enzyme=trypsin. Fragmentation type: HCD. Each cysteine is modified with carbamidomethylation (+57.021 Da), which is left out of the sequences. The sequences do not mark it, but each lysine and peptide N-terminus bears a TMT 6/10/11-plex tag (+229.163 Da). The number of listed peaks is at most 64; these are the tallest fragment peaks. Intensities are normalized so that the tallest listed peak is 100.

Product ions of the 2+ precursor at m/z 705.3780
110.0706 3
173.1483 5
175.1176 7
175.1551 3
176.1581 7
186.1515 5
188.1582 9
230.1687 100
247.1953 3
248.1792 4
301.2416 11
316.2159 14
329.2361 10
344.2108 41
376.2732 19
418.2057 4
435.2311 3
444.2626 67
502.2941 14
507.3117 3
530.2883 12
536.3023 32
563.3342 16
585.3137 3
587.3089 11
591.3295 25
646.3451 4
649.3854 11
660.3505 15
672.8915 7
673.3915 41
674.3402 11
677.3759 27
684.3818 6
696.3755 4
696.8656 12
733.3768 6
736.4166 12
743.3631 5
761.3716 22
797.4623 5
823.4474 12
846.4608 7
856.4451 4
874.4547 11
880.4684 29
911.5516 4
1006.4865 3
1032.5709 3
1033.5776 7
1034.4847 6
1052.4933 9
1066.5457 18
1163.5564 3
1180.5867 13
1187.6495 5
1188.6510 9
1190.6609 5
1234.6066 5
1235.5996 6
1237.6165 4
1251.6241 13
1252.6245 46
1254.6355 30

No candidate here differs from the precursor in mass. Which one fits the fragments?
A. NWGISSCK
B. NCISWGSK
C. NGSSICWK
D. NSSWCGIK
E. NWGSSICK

The answer is E.

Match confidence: very high, 99%
Peaks accounted for: 230.1687 -> cleaved tag, 316.2159 -> a1, 344.2108 -> b1, 376.2732 -> y1, 502.2941 -> a2, 530.2883 -> b2, 536.3023 -> y2, 587.3089 -> b3, 646.3451 -> a4, 649.3854 -> y3, 674.3402 -> b4, 696.3755 -> precursor-H2O^2, 696.8656 -> precursor-NH3^2, 733.3768 -> a5, 736.4166 -> y4, 743.3631 -> b5-H2O, 761.3716 -> b5, 823.4474 -> y5, 846.4608 -> a6, 856.4451 -> b6-H2O, 874.4547 -> b6, 880.4684 -> y6, 1006.4865 -> a7, 1034.4847 -> b7, 1066.5457 -> y7